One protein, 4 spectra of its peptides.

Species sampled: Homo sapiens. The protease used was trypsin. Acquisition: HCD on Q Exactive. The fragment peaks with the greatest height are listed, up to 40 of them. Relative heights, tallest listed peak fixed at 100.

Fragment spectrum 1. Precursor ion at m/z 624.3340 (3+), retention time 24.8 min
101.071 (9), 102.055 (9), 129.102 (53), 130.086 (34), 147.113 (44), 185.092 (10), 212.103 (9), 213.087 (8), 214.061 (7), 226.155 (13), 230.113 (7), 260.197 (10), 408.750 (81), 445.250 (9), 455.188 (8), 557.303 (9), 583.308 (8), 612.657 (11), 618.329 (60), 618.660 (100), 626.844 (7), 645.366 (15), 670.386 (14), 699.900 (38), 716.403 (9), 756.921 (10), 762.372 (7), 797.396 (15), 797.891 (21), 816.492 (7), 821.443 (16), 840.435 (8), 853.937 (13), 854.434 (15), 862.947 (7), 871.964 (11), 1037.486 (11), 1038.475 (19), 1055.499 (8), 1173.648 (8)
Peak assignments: 101.071 a1 | 102.055 imm(E) | 129.102 y1-18 | 130.086 y1-17 | 147.113 y1 | 212.103 b2-18 | 213.087 b2-17 | 226.155 internal PK | 230.113 b2 | 260.197 y2 | 408.750 y7^2 | 455.188 b4-18 | 583.308 internal PKELD | 618.329 prec-18^3 | 618.660 prec-17^3 | 699.900 y12^2 | 756.921 y13^2 | 762.372 b13-17^2 | 797.396 b14-18^2 | 797.891 b14-17^2 | 816.492 y7 | 821.443 y14^2 | 853.937 b15-18^2 | 854.434 b15-17^2 | 862.947 b15^2 | 871.964 y15^2 | 1037.486 b9-18 | 1038.475 b9-17 | 1055.499 b9 | 1173.648 y10
Possible sequences:
1. QTENPKELDERVTALK: firm, 99%

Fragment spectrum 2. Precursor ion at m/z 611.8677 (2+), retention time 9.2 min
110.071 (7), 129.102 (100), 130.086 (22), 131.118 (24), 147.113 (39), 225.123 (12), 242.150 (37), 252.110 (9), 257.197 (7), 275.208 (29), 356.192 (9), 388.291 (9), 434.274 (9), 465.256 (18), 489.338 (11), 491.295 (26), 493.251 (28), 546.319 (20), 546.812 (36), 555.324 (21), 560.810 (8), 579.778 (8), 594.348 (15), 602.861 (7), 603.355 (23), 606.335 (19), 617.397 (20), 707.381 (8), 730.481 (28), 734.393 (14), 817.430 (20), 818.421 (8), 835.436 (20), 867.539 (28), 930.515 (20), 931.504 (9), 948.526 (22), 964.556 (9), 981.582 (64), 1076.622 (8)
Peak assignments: 110.071 imm(H) | 129.102 y1-18 | 130.086 y1-17 | 147.113 y1 | 225.123 b2-17 | 242.150 b2 | 252.110 internal NH | 257.197 y2-18 | 275.208 y2 | 356.192 b3 | 388.291 y3 | 434.274 y7^2 | 465.256 a4 | 489.338 y4 | 491.295 y8^2 | 493.251 b4 | 546.319 y9-18^2 | 546.812 y9-17^2 | 555.324 y9^2 | 602.861 prec-18^2 | 603.355 prec-17^2 | 606.335 b5 | 617.397 y5 | 730.481 y6 | 734.393 b6 | 817.430 b7-18 | 818.421 b7-17 | 835.436 b7 | 867.539 y7 | 930.515 b8-18 | 931.504 b8-17 | 948.526 b8 | 964.556 y8-17 | 981.582 y8 | 1076.622 b9
Possible sequences:
1. IQNHIQTLKK: firm, 99%

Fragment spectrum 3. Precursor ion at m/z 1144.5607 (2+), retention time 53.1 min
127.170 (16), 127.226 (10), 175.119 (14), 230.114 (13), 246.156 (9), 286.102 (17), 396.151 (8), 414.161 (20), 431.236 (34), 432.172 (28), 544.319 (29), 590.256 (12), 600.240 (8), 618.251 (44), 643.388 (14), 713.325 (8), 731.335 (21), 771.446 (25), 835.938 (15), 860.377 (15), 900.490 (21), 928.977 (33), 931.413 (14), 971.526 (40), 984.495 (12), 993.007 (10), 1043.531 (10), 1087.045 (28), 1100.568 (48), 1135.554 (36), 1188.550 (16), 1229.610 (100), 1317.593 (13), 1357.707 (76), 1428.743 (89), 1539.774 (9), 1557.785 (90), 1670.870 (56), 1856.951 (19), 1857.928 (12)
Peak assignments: 175.119 y1 | 230.114 internal TQ | 246.156 y2 | 286.102 b3-18 | 414.161 b4-18 | 431.236 y4 | 432.172 b4 | 544.319 y5 | 590.256 a5 | 600.240 b5-18 | 618.251 b5 | 643.388 y6 | 713.325 b6-18 | 731.335 b6 | 771.446 y7 | 835.938 y15^2 | 860.377 b7 | 900.490 y8 | 928.977 y16^2 | 931.413 b8 | 971.526 y9 | 984.495 y17-17^2 | 993.007 y17^2 | 1043.531 y18^2 | 1087.045 y19^2 | 1100.568 y10 | 1135.554 prec-18^2 | 1188.550 b10 | 1229.610 y11 | 1317.593 b11 | 1357.707 y12 | 1428.743 y13 | 1539.774 y14-18 | 1557.785 y14 | 1670.870 y15 | 1856.951 y16
Possible sequences:
1. DSTQWLEAKEEAEQVLGQAR: firm, 99%

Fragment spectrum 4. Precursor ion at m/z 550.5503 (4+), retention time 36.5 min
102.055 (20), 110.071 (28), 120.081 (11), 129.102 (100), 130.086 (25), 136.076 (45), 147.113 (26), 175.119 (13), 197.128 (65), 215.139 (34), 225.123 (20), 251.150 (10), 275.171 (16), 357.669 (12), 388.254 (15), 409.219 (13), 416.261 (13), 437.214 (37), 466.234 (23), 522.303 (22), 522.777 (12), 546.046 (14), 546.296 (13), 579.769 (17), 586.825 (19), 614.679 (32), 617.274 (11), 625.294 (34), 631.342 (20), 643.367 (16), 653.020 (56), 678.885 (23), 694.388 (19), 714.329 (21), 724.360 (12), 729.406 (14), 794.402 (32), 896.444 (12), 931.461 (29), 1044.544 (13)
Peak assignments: 102.055 a1 | 110.071 imm(H) | 129.102 y1-18 | 130.086 y1-17 | 136.076 imm(Y) | 147.113 y1 | 215.139 a2 | 225.123 b2-18 | 251.150 internal LH | 275.171 y3 | 388.254 y4 | 466.234 y8^2 | 522.777 y9^2 | 546.046 prec-18^4 | 546.296 prec-17^4 | 586.825 y10^2 | 614.679 y16^3 | 625.294 b5-18 | 631.342 y6 | 643.367 y11^2 | 653.020 y17^3 | 678.885 y12^2 | 694.388 b12-18^2 | 724.360 b6-18 | 729.406 y13^2 | 794.402 y7 | 896.444 b8-18 | 931.461 y8 | 1044.544 y9
Possible sequences:
1. ELDERVTALKLHYNELGAK: firm, 99%

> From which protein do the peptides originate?
Dystrophin (DMD, P11532).